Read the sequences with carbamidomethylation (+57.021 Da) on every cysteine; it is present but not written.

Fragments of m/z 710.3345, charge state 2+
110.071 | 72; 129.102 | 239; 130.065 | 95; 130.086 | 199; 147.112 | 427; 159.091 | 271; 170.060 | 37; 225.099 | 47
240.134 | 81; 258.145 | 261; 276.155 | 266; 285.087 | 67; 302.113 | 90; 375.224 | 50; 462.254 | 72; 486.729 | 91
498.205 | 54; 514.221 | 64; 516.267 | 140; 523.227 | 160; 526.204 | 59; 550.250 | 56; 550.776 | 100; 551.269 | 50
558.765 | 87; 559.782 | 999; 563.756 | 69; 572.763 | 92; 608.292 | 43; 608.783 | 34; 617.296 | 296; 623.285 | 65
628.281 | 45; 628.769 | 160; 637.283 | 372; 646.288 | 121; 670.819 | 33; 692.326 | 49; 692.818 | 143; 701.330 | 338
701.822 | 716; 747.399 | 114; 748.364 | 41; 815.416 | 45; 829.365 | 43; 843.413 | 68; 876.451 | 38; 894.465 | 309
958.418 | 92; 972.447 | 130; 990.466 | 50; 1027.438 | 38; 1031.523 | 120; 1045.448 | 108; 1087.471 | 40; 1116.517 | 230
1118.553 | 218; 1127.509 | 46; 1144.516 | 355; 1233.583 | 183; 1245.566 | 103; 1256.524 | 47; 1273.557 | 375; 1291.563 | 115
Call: WDSHFRESVEK
Confidence: 99%
Elemental formula: C63H90N18O20
Calculated mass: 1418.6579 Da
Intensity explained: 85%
Bonds covered: 10 of 10
Neutral mass: 1418.654 Da
Marked peaks: imm. H 110.07; y1-H2O 129.10; y1-NH3 130.09; y1 147.11; imm. W 159.09; int. SH 225.10; y2-H2O 258.15; y2 276.16; b2 302.11; y3 375.22; y4 462.25; a4 498.21; b8-H2O++ 514.22; y8++ 516.27; b8++ 523.23; b4 526.20; y9-H2O++ 550.78; y9-NH3++ 551.27; y9++ 559.78; b9-H2O++ 563.76; b9++ 572.76; y10-H2O++ 608.29; y10-NH3++ 608.78; y10++ 617.30; b10-H2O++ 628.28; b10-NH3++ 628.77; b10++ 637.28; precursor-H2O++ 701.33; precursor-NH3++ 701.82; y6 747.40; b6 829.37; y7-H2O 876.45; y7 894.47; b7 958.42; b8-H2O 1027.44; y8 1031.52; b8 1045.45; a9 1116.52; y9 1118.55; b9 1144.52; y10 1233.58; a10 1245.57; b10-NH3 1256.52; b10 1273.56

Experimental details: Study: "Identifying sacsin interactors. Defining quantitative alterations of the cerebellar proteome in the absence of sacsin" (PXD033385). The study covers Homo sapiens and Mus musculus. For digestion, trypsin was used. Tandem mass spectra were obtained by HCD.